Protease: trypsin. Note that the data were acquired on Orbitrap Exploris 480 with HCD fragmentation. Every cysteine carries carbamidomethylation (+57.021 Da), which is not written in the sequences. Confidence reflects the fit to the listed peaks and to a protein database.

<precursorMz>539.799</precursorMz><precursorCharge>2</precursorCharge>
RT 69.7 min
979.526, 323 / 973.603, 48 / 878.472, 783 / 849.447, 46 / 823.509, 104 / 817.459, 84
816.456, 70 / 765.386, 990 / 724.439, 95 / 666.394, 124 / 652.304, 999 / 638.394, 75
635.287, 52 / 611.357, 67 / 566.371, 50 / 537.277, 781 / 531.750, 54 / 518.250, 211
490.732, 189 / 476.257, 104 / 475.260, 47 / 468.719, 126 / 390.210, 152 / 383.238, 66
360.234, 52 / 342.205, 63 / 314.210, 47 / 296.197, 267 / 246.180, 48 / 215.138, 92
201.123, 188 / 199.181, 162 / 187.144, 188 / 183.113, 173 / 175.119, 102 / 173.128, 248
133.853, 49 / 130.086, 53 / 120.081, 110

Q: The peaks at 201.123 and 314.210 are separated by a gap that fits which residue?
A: A residue mass of 113.084, that of leucine or isoleucine (L/I), matches the observed gap of 113.087.

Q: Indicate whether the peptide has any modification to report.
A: Modifications to report: none.

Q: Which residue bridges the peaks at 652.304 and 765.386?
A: The gap comes to 113.082. The residue that fits is leucine or isoleucine (L/I), residue mass 113.084.

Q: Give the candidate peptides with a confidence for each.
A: VTLLDFGASR
Confidence: 99%
Alternative assignments: none close

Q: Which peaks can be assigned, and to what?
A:
652.30,y6
765.39,y7
878.47,y8
537.28,y5
979.53,y9
296.20,b3-H2O
173.13,a2
187.14,internal TL-CO
201.12,b2
183.11,b2-H2O
390.21,y4
120.08,imm(F)
175.12,y1
215.14,internal TL
342.21,internal LLD
314.21,b3

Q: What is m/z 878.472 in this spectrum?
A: The peak at m/z 878.472 belongs to y8, i.e. the last 8 residues (LLDFGASR), charge 1+.

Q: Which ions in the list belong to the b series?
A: b2 and b3.

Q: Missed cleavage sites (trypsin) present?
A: None were missed.